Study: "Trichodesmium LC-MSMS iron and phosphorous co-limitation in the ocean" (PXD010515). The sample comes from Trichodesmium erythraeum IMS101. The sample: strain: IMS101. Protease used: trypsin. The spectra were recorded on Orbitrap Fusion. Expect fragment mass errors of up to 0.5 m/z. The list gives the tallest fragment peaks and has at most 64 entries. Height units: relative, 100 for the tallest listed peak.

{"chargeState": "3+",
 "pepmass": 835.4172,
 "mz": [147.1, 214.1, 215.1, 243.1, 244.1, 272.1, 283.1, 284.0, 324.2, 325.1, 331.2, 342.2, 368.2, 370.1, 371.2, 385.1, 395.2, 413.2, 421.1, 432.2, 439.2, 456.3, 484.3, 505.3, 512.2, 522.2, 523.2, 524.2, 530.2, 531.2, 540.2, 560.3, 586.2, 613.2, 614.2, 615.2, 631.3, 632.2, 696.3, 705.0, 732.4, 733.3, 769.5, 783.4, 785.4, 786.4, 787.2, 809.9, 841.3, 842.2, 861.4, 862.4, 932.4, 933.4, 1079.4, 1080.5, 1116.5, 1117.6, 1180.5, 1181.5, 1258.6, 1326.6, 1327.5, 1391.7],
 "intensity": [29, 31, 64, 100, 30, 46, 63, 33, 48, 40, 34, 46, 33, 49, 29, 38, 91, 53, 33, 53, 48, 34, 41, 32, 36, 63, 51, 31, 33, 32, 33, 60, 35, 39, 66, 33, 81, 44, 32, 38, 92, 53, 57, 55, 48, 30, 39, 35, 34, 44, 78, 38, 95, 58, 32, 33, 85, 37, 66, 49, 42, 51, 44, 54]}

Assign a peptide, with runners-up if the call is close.
- ELVAAPANSC[+57.0215]TPITM[+15.9949]AETAQTLAK (confidence 99%)

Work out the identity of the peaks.
y1 = 147.1, a2 = 215.1, b2 = 243.1, b3-H2O = 324.2, y3 = 331.2, b3 = 342.2, b4-H2O = 395.2, b4 = 413.2, y4 = 432.2, b5 = 484.3, y5 = 560.3, y6 = 631.3, y6 M+1 = 632.2, y13^2+ = 696.3, y7 = 732.4, y7 M+1 = 733.3, y8 = 861.4, y8 M+1 = 862.4, y9 = 932.4, y9 M+1 = 933.4, y10 = 1079.4, y11 = 1180.5, y11 M+1 = 1181.5

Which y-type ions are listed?
y1, y3, y4, y5, y6, y7, y8, y9, y10, y11 and y13.

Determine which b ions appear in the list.
b2, b3, b4 and b5.

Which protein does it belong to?
Probable cytosol aminopeptidase (pepA, Q11A96), residues 188 to 211.